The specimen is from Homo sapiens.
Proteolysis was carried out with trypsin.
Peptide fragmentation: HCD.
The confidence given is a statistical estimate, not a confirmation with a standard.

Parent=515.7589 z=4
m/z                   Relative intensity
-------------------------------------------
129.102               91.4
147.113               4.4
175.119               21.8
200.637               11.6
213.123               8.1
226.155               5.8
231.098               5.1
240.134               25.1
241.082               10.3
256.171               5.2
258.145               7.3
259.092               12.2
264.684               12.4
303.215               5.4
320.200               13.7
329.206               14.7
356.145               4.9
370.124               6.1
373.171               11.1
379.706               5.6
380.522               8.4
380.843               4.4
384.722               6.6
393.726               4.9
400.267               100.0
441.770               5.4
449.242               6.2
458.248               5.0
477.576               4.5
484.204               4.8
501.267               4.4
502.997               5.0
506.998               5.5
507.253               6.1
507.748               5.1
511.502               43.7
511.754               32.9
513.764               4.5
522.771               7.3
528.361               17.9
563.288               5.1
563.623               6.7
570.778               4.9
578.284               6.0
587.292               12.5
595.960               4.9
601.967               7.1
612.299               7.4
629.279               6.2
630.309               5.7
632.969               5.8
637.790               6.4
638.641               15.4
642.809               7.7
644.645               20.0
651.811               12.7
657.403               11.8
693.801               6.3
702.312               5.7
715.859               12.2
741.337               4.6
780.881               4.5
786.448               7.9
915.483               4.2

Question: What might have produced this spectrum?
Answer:
1. KEDKEKEEEEEEKPKR [99%]

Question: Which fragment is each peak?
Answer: [(175.119, "y1"), (200.637, "y3++"), (226.155, "int KP"), (231.098, "int EE-CO"), (240.134, "b2-H2O"), (241.082, "int EE-H2O"), (256.171, "y4-NH3++"), (258.145, "b2"), (259.092, "int EE"), (264.684, "y4++"), (303.215, "y2"), (320.200, "y5-H2O++"), (329.206, "y5++"), (356.145, "b3-NH3"), (373.171, "b3"), (379.706, "b6++"), (384.722, "y6-H2O++"), (393.726, "y6++"), (400.267, "y3"), (449.242, "y7-H2O++"), (458.248, "y7++"), (477.576, "y11+++"), (501.267, "b4"), (511.502, "parent-NH3++++"), (511.754, "parent-NH3++++ isotope"), (513.764, "y8-H2O++"), (522.771, "y8++"), (528.361, "y4"), (563.288, "y13+++"), (563.623, "y13+++ isotope"), (578.284, "y9-H2O++"), (587.292, "y9++"), (612.299, "b5-H2O"), (629.279, "b10-NH3++"), (630.309, "b5"), (637.790, "b10++"), (642.809, "y10-H2O++"), (644.645, "y15+++"), (651.811, "y10++"), (657.403, "y5"), (693.801, "b11-NH3++"), (702.312, "b11++"), (715.859, "y11++"), (786.448, "y6"), (915.483, "y7")]

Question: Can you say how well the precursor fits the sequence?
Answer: m/z (calc) = 515.7590; error = -0.2 ppm.